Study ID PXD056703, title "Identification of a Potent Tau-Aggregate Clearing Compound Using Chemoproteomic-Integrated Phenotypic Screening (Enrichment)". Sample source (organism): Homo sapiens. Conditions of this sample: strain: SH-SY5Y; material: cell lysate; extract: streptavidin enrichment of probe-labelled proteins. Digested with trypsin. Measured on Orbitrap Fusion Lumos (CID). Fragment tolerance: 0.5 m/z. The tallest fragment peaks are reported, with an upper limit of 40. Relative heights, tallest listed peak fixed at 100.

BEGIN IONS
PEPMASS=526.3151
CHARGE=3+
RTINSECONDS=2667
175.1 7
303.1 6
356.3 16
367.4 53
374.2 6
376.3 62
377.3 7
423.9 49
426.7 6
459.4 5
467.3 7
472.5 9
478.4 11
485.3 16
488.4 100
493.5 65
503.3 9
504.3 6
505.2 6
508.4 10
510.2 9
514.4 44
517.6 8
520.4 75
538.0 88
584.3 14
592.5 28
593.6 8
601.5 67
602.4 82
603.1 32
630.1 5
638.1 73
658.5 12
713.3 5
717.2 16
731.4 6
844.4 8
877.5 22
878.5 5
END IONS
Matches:
  GSGTAEVELK(+229.16)K(+229.16) (prob. 0.99)
Chemical formula: C63[13C]8H123N15[15N]2O22; Matched intensity: 76%; Bond coverage: 9 of 10; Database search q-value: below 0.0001; Taxon: Homo sapiens; Precursor neutral mass: 1575.923 Da; Stretches of unproven order: G1-S2
Fragment annotation:
m/z 376.3: y1
m/z 367.4: y2(2+)
m/z 423.9: y3(2+)
m/z 488.4: y4(2+)
m/z 538.0: y5(2+)
m/z 638.1: y7(2+)
m/z 459.4: y8(3+)
m/z 717.2: y9(2+)
m/z 478.4: y9(3+)
m/z 303.1: b4
m/z 374.2: b5
m/z 503.3: b6
m/z 731.4: b8
m/z 844.4: b9
m/z 601.5: b10(2+)
m/z 472.5: y9-H2O(3+)
m/z 356.3: b5-H2O
m/z 485.3: b6-H2O
m/z 584.3: b7-H2O
m/z 713.3: b8-H2O
m/z 592.5: b10-H2O(2+)
m/z 602.4: y6(2+) or b7
m/z 520.4: p-H2O(3+)
m/z 377.3: y1 isotope